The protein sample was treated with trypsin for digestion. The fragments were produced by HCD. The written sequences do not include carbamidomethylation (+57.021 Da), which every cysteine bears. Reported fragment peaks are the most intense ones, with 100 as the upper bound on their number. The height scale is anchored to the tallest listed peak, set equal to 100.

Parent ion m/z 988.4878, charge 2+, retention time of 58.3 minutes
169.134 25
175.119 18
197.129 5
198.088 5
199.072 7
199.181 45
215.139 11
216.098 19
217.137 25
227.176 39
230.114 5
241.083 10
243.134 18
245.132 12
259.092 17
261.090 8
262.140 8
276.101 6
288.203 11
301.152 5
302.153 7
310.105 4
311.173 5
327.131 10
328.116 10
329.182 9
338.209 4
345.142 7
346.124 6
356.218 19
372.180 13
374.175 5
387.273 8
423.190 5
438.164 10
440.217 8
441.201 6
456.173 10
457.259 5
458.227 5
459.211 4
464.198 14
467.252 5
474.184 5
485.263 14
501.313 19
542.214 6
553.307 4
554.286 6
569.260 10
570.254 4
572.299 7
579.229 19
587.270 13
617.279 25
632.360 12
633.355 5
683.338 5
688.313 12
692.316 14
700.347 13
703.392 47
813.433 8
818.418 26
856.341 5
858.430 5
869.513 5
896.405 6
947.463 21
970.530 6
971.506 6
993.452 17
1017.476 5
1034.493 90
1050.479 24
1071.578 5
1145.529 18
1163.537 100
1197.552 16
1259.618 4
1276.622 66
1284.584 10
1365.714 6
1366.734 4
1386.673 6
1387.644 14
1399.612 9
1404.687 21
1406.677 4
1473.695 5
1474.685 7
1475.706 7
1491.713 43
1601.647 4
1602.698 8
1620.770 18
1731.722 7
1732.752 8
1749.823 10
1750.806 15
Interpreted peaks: 175.119 = y1, 198.088 = internal SQ-H2O, 199.181 = a2, 215.139 = internal LE-CO, 216.098 = internal SQ, 227.176 = b2, 241.083 = internal EE-H2O, 243.134 = internal LE, 259.092 = internal EE, 288.203 = y2, 311.173 = internal SQL-H2O, 327.131 = internal ESQ-H2O, 328.116 = internal EES-H2O, 329.182 = internal SQL, 338.209 = b3-H2O, 345.142 = internal ESQ, 346.124 = internal EES, 356.218 = b3, 372.180 = internal LEE, 387.273 = y3, 458.227 = internal ESQL, 459.211 = internal LEES, 467.252 = b4-H2O, 474.184 = internal EESQ, 485.263 = b4, 501.313 = y4, 554.286 = b5-H2O, 572.299 = b5, 632.360 = y5, 700.347 = b6, 703.392 = y6, 813.433 = b7, 818.418 = y7, 947.463 = y8, 1017.476 = y9-NH3, 1034.493 = y9, 1145.529 = y10-H2O, 1163.537 = y10, 1276.622 = y11, 1386.673 = y12-H2O, 1387.644 = y12-NH3, 1404.687 = y12, 1473.695 = y13-H2O, 1474.685 = y13-NH3, 1491.713 = y13, 1620.770 = y14, 1732.752 = y15-NH3
Sequence: LLEESQLESEDAMNVLR (very strong, 99%)
Chemical formula: C82H138N22O32S; Calculated monoisotopic mass: 1974.9568 Da; Error: +2.1 ppm; Cleavages seen: 15 of 16; Neutral mass: 1974.961 Da; Residues whose order the peaks leave open: none